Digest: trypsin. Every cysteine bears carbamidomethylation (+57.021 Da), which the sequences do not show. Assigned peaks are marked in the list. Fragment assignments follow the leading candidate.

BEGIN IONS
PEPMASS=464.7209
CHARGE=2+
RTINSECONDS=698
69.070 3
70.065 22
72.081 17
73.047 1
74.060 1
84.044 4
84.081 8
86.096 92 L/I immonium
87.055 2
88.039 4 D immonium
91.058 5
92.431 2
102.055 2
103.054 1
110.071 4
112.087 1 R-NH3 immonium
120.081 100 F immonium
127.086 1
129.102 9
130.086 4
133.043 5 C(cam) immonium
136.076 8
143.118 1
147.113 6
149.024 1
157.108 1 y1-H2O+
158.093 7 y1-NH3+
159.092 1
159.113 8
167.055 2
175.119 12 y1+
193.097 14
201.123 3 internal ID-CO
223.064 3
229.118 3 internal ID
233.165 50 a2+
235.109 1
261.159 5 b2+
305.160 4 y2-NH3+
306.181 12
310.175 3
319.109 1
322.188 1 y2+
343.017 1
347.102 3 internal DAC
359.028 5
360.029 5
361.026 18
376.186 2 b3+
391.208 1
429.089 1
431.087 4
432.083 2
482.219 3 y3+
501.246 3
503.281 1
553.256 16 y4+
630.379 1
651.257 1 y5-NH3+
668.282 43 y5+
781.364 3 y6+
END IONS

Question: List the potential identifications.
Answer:
#1 FIDACFR (confidence 99%)

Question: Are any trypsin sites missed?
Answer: Count: 0.

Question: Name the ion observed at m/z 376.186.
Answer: m/z 376.186 = b3+; the first 3 residues (FID), charge 1+.